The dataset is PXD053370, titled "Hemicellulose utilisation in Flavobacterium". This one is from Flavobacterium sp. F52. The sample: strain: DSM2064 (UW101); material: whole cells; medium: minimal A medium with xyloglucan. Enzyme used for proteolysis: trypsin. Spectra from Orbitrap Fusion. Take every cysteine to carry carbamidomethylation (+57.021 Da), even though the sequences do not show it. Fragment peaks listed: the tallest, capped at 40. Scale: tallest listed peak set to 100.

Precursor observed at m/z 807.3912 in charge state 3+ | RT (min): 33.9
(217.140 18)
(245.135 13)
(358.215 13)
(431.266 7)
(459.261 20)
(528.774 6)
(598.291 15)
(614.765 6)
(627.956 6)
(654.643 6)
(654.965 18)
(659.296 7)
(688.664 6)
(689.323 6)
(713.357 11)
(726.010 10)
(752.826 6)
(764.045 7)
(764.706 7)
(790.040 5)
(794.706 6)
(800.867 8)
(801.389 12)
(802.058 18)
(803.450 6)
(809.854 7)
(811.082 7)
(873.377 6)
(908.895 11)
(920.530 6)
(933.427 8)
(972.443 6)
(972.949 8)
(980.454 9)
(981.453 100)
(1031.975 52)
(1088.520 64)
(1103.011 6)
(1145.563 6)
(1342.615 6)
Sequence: MILTPTYHVMQMYNVHQDAK
Match confidence: 90%
Not ruled out: n/a
Modified residues: none
Theoretical neutral mass: 2419.1487 Da
Precursor error: +1.3 ppm
Explained intensity: 66%
Observed mass: 2419.152 Da
Stretches of unproven order: M1-I2, P5-Y7, H8-V9, M10-V15, Q17-K20
Identified fragments:
217.140  a2
245.135  b2
358.215  b3
431.266  a4
459.261  b4
528.774  b9^2+
598.291  y5
726.010  y18^3+
800.867  y13^2+
801.389  precursor-18^3+
972.443  y16-18^2+
972.949  y16-17^2+
980.454  b16^2+
981.453  y16^2+
1031.975  y17^2+
1088.520  y18^2+